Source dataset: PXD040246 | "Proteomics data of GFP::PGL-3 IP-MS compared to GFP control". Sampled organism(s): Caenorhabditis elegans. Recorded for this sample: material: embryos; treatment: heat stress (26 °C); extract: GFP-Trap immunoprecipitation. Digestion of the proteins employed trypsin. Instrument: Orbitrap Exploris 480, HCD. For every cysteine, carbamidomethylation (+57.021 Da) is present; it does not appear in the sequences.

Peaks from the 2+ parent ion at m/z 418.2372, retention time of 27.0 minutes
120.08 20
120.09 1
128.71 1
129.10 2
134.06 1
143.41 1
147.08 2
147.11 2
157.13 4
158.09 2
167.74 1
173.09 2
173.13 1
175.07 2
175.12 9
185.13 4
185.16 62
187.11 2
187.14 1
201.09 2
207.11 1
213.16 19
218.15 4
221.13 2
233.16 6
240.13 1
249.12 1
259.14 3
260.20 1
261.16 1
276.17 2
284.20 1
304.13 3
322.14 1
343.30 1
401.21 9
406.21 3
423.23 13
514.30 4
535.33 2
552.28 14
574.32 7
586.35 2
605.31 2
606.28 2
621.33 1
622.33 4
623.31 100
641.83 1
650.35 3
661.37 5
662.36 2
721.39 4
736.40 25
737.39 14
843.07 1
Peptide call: VLAEFTR (confidence 99%)
Chemical formula: C38H62N10O11; Calculated mass: 834.4600 Da; Intensity explained: 75%; Bond coverage: 6 of 6; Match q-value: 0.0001; From protein: Alpha-catenin-like protein hmp-1 (hmp-1, P90947); Residues: 895-901; Precursor neutral mass: 834.460 Da; Stretches of unproven order: none
Assigned peaks:
120.08 20 imm F
120.09 1 ?
128.71 1 ?
129.10 2 ?
134.06 1 ?
143.41 1 ?
147.08 2 ?
147.11 2 ?
157.13 4 internal LA-CO
158.09 2 y1-NH3
167.74 1 ?
173.09 2 internal AE-CO
173.13 1 ?
175.07 2 ?
175.12 9 y1
185.13 4 internal LA
185.16 62 a2
187.11 2 ?
187.14 1 ?
201.09 2 internal AE
207.11 1 ?
213.16 19 b2
218.15 4 ?
221.13 2 internal FT-CO
233.16 6 ?
240.13 1 ?
249.12 1 internal FT
259.14 3 y2-NH3
260.20 1 ?
261.16 1 ?
276.17 2 y2
284.20 1 b3
304.13 3 ?
322.14 1 ?
343.30 1 ?
401.21 9 ?
406.21 3 y3-NH3
423.23 13 y3
514.30 4 ?
535.33 2 ?
552.28 14 y4
574.32 7 ?
586.35 2 ?
605.31 2 y5-H2O
606.28 2 y5-NH3
621.33 1 ?
622.33 4 ?
623.31 100 y5
641.83 1 ?
650.35 3 ?
661.37 5 ?
662.36 2 ?
721.39 4 ?
736.40 25 y6
737.39 14 ?
843.07 1 ?